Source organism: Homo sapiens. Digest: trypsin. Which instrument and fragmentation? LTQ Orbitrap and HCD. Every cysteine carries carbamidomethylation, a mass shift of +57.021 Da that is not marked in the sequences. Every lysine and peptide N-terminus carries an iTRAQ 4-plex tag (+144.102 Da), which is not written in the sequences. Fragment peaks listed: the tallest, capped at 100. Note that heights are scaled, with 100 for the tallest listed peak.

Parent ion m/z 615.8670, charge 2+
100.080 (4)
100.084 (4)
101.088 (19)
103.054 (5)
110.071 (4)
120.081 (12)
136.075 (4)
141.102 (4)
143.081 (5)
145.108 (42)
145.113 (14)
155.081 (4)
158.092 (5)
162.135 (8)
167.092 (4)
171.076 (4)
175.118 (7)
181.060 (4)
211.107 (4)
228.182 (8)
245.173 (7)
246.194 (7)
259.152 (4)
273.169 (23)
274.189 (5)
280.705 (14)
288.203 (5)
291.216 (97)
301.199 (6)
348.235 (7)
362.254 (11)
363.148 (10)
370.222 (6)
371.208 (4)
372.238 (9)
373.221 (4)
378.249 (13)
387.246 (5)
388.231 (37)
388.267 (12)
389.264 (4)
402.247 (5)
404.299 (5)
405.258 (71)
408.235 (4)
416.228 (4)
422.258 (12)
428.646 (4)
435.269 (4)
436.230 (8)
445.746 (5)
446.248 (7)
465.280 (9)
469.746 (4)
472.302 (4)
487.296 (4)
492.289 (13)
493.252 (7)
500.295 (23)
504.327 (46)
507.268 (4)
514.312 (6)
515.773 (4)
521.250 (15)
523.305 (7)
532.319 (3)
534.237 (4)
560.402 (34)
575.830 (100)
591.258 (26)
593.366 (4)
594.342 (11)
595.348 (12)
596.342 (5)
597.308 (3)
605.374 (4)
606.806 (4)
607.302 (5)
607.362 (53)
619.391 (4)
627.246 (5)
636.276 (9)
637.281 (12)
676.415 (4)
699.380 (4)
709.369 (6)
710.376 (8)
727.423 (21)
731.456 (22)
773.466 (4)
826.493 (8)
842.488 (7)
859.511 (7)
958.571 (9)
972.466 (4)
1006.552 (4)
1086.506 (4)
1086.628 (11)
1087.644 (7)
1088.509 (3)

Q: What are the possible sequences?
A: QVQNLVNK (0.90)

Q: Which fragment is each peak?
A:
145.108	tag ion
245.173	a1
273.169	b1
274.189	y1-NH3
291.216	y1
372.238	b2
387.246	y2-H2O
388.231	y2-NH3
405.258	y2
472.302	a3
487.296	y3-NH3
500.295	b3
504.327	y3
597.308	b4-NH3
607.362	precursor-NH3++
727.423	b5
731.456	y5
826.493	b6
842.488	y6-NH3
859.511	y6
958.571	y7

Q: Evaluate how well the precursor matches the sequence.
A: Against the calculated m/z of 615.8741, the error is -11.5 ppm.

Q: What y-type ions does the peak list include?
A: y1, y2, y3, y5, y6 and y7.